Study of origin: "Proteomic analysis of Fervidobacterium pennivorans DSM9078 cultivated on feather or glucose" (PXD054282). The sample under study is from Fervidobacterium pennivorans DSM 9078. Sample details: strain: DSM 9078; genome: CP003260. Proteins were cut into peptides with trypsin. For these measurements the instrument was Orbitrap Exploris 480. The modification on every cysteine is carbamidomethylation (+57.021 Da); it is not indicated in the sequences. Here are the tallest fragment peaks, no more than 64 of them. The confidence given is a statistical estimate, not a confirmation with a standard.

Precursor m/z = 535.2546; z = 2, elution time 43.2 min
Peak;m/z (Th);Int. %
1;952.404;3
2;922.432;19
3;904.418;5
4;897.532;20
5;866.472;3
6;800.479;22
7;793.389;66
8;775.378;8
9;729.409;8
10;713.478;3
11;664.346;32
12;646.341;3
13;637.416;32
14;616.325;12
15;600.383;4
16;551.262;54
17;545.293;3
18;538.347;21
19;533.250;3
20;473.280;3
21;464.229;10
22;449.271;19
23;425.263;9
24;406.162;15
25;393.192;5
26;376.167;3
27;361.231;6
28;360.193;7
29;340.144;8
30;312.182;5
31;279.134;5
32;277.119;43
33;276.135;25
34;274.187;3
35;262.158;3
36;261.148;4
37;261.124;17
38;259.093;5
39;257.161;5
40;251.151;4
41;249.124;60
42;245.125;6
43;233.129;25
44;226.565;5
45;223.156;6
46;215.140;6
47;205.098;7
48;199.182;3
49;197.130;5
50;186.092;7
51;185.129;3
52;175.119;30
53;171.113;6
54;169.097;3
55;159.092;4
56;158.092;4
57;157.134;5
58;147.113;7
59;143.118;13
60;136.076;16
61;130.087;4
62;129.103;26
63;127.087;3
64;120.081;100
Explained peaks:
F immonium: 120.08
y(1)-NH3: 158.09
y(1): 175.12
y(2)-NH3: 245.13
a(2): 249.12
internal EE: 259.09
y(5)^2+: 276.14
b(2): 277.12
y(3)-NH3: 376.17
y(3): 393.19
b(3): 406.16
y(4): 464.23
y(5)-H2O: 533.25
y(5): 551.26
y(6)-H2O: 646.34
y(6): 664.35
y(7)-H2O: 775.38
y(7): 793.39
y(8)-H2O: 904.42
y(8): 922.43
Best candidate: FEEISAMSR - 99%
Mods: none
Elemental formula: C45H72N12O16S
Calculated monoisotopic mass: 1068.4910 Da
Precursor mass error: +3.4 ppm
Matched intensity: 56%
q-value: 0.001
From protein: Oligopeptide/dipeptide ABC transporter, ATP-binding protein (Ferpe_0406, H9UAK3)
Residues: 78-86
Residues the ladder does not order: M7-S8